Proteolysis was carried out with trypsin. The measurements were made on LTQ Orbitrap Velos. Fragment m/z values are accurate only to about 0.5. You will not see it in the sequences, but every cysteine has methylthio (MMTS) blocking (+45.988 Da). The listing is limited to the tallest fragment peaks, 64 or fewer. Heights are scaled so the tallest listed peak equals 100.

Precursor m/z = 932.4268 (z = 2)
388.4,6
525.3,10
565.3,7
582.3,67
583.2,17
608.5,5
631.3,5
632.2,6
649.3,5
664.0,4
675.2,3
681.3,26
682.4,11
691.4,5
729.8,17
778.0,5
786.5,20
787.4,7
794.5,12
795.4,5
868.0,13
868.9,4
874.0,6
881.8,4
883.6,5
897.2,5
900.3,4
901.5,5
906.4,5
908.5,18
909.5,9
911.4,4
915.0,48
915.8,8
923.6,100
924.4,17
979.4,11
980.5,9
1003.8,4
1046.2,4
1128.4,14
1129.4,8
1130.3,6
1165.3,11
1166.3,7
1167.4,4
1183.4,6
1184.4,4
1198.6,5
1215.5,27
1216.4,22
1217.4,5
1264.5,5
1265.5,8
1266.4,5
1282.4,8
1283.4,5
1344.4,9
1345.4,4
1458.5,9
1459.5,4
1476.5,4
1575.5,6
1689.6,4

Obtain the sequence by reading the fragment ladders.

Given a precursor m/z of 932.4268 and a charge of 2+, the neutral mass equals 1862.839 Da.

From the C-terminus, the y series, with water plus one proton (19.018) as its origin:
y(n) 525.3: +506.3 = an unassigned stretch
y(n) 582.3: +57.0 = G
y(n) 681.3: +99.0 = V
y(n) 794.5: +113.2 = L/I
y(n) 908.5: +114.0 = N
y(n) 979.4: +70.9 = A
y(n) 1128.4: +149.0 = C(+45.99)
y(n) 1215.5: +87.1 = S
y(n) 1344.4: +128.9 = E
y(n) 1458.5: +114.1 = N
MH+ minus the last y ion: 405.3 = an unassigned stretch

The b ladder begins at 1.007 (a proton) and is read from the N-terminus:
b(n) 649.3: +648.3 = an unassigned stretch
b(n) 1183.4: +534.1 = an unassigned stretch
b(n) 1282.4: +99.0 = V
b(n) 1476.5: +194.1 = a mass that would fit G + H, or P + P
b(n) 1575.5: +99.0 = V
b(n) 1689.6: +114.1 = N
Remaining mass between the last b ion and MH+ - H2O: 156.2 = R

Joining the ladders at b 1476.5 and y 525.3: 136.9 = H

These singly charged ions give only part of the sequence: <405.3>NESCANLVGHVNR. I and L are not distinguished.

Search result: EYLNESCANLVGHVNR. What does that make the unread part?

- EYL: calculated 405.190, observed 405.3
Calculated mass 1862.840 Da; observed 1862.839 Da.

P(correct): 0.99
Explained peaks:
  525.3 y4
  582.3 y5
  583.2 y5 13C
  608.5 y11^2
  631.3 b5-H2O
  632.2 b5-NH3
  649.3 b5
  681.3 y6
  682.4 y6 13C
  729.8 y13^2 or b13-H2O^2
  786.5 y14^2
  794.5 y7
  795.4 y7 13C
  868.0 y15^2 or b7-NH3
  908.5 y8
  909.5 y8 13C
  923.6 prec-H2O^2
  979.4 y9
  980.5 y9 13C
  1128.4 y10
  1129.4 y10 13C
  1165.3 b10-H2O
  1183.4 b10
  1184.4 b10 13C
  1198.6 y11-NH3
  1215.5 y11
  1216.4 y11 13C
  1264.5 b11-H2O
  1265.5 b11-NH3
  1266.4 b11-NH3 13C
  1282.4 b11
  1283.4 b11 13C
  1344.4 y12
  1345.4 y12 13C
  1458.5 y13
  1476.5 b13
  1575.5 b14
  1689.6 b15